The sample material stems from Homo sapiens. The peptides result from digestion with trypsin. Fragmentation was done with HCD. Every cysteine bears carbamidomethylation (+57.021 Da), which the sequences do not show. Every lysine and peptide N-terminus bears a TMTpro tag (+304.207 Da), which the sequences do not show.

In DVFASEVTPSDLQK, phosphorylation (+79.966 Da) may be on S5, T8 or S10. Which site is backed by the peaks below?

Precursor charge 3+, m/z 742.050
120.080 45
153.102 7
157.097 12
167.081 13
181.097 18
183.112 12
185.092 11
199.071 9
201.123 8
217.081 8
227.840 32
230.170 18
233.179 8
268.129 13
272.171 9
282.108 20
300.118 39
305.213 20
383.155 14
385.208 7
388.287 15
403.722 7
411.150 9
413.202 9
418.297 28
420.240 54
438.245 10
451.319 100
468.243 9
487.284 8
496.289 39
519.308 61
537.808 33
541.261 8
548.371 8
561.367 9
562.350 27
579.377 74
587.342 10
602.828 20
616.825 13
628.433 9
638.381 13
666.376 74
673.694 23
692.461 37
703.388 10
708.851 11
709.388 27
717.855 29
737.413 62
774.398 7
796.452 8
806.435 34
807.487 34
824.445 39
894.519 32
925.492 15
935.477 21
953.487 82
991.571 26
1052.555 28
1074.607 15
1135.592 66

The site turns out to be T8: DVFASEVT[Phospho]PSDLQK. With the modification on T8 there is a fit to y6^2 at 496.289, y5 at 894.519 and y6 at 991.571; with it on S10 there is not. b5 at 824.445, b6 at 953.487 and b7 at 1052.555 can be explained by T8 but not by S5.

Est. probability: 99%
Fragment matches:
ion	m/z
imm(F)	120.080
int. PS-CO	157.097
int. PS-H2O	167.081
int. PS	185.092
int. SE-H2O	199.071
int. SE	217.081
int. PSD-H2O	282.108
int. PSD	300.118
whole tag	305.213
int. PSDL	413.202
b1	420.240
y1	451.319
y6-H2O^2	487.284
y6^2	496.289
b2	519.308
y7-H3PO4^2	537.808
int. PSDLQ	541.261
y2-H2O	561.367
y2-NH3	562.350
y2	579.377
y8-H3PO4^2	587.342
a3	638.381
b3	666.376
y3	692.461
prec-H3PO4^3	709.388
b4	737.413
a5	796.452
b5-H2O	806.435
y4	807.487
b5	824.445
y5	894.519
a6	925.492
b6-H2O	935.477
b6	953.487
y6	991.571
b7	1052.555
y7-H3PO4	1074.607
b8-H3PO4	1135.592